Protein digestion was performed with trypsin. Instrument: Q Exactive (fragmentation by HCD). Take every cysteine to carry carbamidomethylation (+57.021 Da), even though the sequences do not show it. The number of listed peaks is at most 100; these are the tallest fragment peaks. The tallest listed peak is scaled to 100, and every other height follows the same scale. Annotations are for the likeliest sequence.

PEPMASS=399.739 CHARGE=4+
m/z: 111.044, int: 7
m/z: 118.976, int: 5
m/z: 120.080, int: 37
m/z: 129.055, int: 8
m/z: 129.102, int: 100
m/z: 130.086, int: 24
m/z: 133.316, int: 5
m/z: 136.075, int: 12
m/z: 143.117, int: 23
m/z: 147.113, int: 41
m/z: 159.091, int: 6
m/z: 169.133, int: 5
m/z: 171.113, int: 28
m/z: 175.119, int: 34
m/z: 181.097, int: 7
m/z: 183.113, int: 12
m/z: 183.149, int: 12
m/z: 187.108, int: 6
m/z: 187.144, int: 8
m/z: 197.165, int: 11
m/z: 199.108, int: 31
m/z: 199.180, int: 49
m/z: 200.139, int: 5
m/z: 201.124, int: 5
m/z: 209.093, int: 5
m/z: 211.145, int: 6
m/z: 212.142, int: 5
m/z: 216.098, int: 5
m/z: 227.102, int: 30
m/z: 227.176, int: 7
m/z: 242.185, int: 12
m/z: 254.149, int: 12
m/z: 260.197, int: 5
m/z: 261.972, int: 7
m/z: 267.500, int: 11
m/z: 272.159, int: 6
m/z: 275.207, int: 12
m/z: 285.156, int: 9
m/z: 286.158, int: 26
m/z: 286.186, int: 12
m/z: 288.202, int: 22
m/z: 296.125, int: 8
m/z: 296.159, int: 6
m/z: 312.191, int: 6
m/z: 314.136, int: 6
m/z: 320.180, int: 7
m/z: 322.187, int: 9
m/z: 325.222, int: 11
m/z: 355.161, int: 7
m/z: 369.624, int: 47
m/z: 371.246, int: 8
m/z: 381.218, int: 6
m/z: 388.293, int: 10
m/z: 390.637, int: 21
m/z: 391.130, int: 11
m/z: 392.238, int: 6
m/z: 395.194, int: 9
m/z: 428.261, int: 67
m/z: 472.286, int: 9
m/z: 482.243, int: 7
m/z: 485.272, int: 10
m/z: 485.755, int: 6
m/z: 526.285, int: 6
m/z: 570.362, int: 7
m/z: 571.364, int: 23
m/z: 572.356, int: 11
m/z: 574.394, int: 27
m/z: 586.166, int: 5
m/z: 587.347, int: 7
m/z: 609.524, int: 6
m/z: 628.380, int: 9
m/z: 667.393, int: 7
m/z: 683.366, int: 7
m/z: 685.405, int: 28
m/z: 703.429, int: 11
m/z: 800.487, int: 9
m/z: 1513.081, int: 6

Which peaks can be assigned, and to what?
y1 +K 147.113
y2 +K 275.207
y3 +L 388.293
y5 +SV 574.394
y6 +E 703.429
y7 +P 800.487
y7 3+ 267.500
b4 485.272
b6 +PT 683.366
y1-H2O 129.102
y1-NH3 130.086
y7-NH3 2+ 392.238
b3-NH3 355.161
a2 216.098

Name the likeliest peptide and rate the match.
NEKLPTLPESVLKK
Confidence: 99%
Competing matches: none in contention

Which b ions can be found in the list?
b4 and b6.

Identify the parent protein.
Large ribosomal subunit protein uL30 (TRIADDRAFT_36785, B3SD15, Trichoplax adhaerens), residues 5 to 18.